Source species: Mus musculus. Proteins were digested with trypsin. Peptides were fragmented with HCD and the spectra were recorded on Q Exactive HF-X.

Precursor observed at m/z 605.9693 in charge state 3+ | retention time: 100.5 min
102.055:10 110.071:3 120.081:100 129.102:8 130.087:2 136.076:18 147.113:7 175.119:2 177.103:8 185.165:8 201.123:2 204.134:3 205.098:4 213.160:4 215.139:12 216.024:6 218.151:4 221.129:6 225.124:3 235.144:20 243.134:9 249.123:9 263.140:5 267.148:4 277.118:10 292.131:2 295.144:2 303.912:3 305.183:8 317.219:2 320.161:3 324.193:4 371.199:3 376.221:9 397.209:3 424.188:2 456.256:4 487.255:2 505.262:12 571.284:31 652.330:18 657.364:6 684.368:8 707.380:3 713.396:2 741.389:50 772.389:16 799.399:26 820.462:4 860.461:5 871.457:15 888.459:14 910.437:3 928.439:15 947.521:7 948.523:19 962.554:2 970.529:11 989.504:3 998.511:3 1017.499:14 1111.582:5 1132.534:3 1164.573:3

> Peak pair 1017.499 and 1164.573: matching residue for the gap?
The difference is 147.074, which corresponds to phenylalanine (F), residue mass 147.068.

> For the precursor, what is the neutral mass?
1814.886 Da [(m/z − 1.00728) × 3].

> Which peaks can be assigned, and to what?
147.113 y1; 218.151 y2; 305.183 y3; 376.221 y4; 505.262 y5; 652.330 y6; 799.399 y7; 928.439 y8; 1132.534 y10; 456.256 b4; 571.284 b5; 684.368 b6; 741.389 b7; 371.199 b7^2+; 888.459 b8; 1017.499 b9; 1164.573 b10; 129.102 y1-H2O; 130.087 y1-NH3; 201.123 y2-NH3; 487.255 y5-H2O; 910.437 y8-H2O; 713.396 a7; 860.461 a8; 989.504 a9; 177.103 internal-GF-CO; 205.098 internal-GF; 249.123 internal-FE-CO; 267.148 internal-FF-CO; 277.118 internal-FE; 295.144 internal-FF; 424.188 internal-FEF; 102.055 imm E; 120.081 imm F

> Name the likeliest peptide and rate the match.
RLADDLGFEFFEASAK
Certainty: 99%
Other candidates: none in contention
Likely interfering peptide: ELVVDFLSYK [z=2] - 243.134 b2; 397.209 y3; 657.364 y5; 772.389 y6; 871.457 y7; 970.529 y8